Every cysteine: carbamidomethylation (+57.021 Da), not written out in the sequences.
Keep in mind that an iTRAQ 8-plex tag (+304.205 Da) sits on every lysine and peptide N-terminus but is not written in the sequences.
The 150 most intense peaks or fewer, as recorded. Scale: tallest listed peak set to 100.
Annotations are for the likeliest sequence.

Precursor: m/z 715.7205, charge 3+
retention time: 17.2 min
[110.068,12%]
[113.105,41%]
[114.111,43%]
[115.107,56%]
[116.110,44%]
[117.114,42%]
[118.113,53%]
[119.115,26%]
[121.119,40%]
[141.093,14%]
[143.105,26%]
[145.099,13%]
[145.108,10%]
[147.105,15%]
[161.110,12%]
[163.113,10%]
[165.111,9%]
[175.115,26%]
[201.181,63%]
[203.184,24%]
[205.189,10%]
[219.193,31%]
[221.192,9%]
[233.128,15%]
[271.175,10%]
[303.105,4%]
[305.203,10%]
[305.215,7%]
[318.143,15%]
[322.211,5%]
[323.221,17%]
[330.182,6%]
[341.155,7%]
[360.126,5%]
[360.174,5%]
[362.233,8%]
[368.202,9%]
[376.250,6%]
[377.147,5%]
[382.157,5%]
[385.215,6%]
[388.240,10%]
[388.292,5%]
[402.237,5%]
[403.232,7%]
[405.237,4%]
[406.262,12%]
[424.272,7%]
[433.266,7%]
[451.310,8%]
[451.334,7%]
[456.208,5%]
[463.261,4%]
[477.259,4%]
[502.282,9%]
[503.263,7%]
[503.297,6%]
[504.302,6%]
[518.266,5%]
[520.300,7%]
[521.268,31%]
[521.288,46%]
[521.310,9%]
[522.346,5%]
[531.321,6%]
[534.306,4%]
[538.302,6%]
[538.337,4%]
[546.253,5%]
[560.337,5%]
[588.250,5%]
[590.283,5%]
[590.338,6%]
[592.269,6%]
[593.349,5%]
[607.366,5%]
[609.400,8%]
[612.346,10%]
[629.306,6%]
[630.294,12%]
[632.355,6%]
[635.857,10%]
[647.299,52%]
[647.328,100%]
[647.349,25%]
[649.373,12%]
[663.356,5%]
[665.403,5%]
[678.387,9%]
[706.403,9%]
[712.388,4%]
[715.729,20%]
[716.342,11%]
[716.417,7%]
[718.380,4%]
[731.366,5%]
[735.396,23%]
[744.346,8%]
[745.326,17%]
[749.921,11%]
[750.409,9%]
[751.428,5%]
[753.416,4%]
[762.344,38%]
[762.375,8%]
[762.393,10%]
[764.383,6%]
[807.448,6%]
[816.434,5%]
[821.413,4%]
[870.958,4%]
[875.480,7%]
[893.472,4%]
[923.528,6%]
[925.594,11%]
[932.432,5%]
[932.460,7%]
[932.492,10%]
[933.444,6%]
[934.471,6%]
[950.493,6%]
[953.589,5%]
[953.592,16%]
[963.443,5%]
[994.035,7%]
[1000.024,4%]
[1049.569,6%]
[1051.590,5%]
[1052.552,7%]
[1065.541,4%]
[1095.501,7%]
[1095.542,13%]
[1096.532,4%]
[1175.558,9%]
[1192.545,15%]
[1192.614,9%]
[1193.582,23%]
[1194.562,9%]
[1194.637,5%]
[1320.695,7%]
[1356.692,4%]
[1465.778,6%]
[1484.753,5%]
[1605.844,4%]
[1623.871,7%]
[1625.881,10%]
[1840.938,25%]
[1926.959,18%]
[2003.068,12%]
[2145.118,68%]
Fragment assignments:
ion	m/z
tag reporter	113.105
tag reporter	114.111
tag reporter	115.107
tag reporter	116.110
tag reporter	117.114
tag reporter	118.113
tag reporter	119.115
tag reporter	121.119
y1	175.115
y2-17	271.175
whole tag	305.215
internal PYG	318.143
y3-17	385.215
b1	406.262
b2	521.288
internal PYGIN[+0.9840]	546.253
b5^2	607.366
y6-17	630.294
b6^2	635.857
y6	647.328
y7-17	745.326
b8^2	749.921
y7	762.344
a3	925.594
y9	932.460
b3	953.592
y10	1095.542
y11-17	1175.558
b12-17	1840.938
Putative IDs:
- TDKPYGIN[+0.9840]GGMNLR, firm
Elemental formula: C79[13C]14H153N25[15N]2O28S
Precursor mass error: -5.3 ppm
Backbone bonds with an ion: 9 of 13
Observed mass: 2144.140 Da
Order taken from the database: G9-L13

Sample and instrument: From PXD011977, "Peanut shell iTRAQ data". The biological material was derived from Arachis hypogaea. The enzyme used for digestion was trypsin. Analysis was carried out on TripleTOF 5600.